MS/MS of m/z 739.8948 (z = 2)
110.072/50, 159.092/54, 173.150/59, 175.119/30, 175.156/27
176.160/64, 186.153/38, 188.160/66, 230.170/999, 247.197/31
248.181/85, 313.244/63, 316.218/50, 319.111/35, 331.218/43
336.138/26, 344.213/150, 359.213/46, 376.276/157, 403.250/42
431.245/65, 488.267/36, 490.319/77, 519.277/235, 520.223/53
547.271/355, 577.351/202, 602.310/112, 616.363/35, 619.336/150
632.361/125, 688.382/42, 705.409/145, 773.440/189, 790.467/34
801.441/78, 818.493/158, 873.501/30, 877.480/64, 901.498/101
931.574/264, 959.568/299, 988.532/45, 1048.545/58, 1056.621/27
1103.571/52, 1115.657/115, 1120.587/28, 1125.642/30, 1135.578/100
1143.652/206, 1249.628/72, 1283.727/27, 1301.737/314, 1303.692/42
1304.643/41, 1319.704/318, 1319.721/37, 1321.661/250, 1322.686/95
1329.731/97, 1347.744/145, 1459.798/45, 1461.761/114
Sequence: (+229.16)-NSGNK(+229.16)PSWM
Estimated probability: 0.99
Modifications: a TMT 6/10/11-plex tag on the N-terminus and a TMT 6/10/11-plex tag on K5 | Formula: C59[13C]8H105N15[15N]2O18S | Mass error: -0.2 ppm | Backbone bonds with an ion: 8 of 8 | Measured neutral mass: 1477.775 Da
Identified fragments:
230.170,intact tag
1301.737,a8
959.568,b5
931.574,a5
1143.652,b7
344.213,b1
1115.657,a7
602.310,b4
1135.578,y8
1329.731,b8
431.245,b2
877.480,y5
1048.545,y7
159.092,imm. W
520.223,y4
316.218,a1
403.250,a2
488.267,b3
616.363,internal-SGNK(+229.16)
1125.642,b7-H2O
1056.621,b6
336.138,y2

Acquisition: The sample under study is from Staphylococcus aureus. Experimental condition: tmt mix: ticagrelor doses and temperatures (2D thermal proteome profiling). Proteolysis: trypsin. The mass spectrometer used for acquisition was Q Exactive.